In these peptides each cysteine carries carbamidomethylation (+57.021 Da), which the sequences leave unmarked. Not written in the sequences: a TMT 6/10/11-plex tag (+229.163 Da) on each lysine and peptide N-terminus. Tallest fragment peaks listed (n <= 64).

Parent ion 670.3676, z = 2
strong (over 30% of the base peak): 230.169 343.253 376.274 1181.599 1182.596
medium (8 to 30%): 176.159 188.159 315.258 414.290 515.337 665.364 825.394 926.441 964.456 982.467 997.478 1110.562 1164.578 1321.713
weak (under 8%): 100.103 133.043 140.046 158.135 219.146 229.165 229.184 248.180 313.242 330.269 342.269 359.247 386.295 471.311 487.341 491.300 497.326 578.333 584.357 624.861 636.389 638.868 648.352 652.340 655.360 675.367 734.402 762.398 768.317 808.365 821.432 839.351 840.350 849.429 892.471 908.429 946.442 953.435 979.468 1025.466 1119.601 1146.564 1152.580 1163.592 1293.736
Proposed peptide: LATCSSDK
Posterior probability: 0.99
PTMs: only the fixed ones
Precursor mass error: -0.9 ppm
Intensity explained: 62%
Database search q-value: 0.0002
Protein match: Protein SEC13 homolog (NEMVEDRAFT_v1g243846, A7S9W6)
Protein positions: 28-35
Peak identities: y1 +K (376.274), y2 +D (491.300), y3 +S (578.333), y4 +S (665.364), y5 +C (825.394), y6 +T (926.441), y7 +A (997.478), b1 +L (343.253), b2 +A (414.290), b3 +T (515.337), b4 +C (675.367), b5 +S (762.398), b6 +S (849.429), b7 +D (964.456), y1-17 (359.247), y5-17 (808.365), y6-18 (908.429), y7-18 (979.468), b3-18 (497.326), b7-18 (946.442), a1 (315.258), a2 (386.295), a3 (487.341), a5 (734.402), a6 (821.432), imm C(cam) (133.043), whole tag (230.169)

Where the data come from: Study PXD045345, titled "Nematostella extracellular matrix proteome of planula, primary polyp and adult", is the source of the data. The biological material was derived from Nematostella vectensis. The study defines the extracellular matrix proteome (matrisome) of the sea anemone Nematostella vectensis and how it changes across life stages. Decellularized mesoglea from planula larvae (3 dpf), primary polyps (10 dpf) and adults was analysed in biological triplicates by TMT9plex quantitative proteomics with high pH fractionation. The peptides come from proteins digested with trypsin. For these measurements the instrument was Q Exactive.